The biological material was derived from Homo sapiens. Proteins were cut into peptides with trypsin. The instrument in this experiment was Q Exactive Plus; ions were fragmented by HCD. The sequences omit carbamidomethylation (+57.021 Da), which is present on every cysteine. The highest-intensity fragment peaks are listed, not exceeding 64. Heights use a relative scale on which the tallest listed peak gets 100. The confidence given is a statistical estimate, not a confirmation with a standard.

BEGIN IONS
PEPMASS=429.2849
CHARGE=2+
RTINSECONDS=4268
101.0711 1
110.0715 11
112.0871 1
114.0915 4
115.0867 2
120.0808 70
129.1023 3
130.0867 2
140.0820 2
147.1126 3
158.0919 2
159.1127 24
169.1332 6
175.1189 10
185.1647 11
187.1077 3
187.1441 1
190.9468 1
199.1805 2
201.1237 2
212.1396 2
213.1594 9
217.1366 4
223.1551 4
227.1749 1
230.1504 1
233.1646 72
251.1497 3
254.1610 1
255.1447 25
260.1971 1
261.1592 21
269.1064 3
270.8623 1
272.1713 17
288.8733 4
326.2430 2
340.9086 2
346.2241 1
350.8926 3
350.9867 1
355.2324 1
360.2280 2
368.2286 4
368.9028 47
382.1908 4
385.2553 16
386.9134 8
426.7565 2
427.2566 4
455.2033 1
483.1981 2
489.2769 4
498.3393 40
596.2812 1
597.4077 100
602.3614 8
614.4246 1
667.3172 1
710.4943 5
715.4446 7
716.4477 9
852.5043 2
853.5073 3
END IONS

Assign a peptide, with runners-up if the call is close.
FIVIIPR (very strong, 99%)

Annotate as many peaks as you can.
112.0871 imm. R-NH3; 120.0808 imm. F; 158.0919 y1-NH3; 175.1189 y1; 185.1647 int. IV-CO; 199.1805 int. II-CO; 213.1594 int. IV; 227.1749 int. II; 233.1646 a2; 254.1610 y2-H2O; 255.1447 y2-NH3; 261.1592 b2; 272.1713 y2; 326.2430 int. IVI; 360.2280 b3; 368.2286 y3-NH3; 385.2553 y3; 498.3393 y4; 597.4077 y5; 710.4943 y6
Likely interfering peptide: SVIMHLLSQVR (3+), giving 187.1077 b2; 489.2769 y4; 602.3614 y5; 715.4446 y6; 852.5043 y7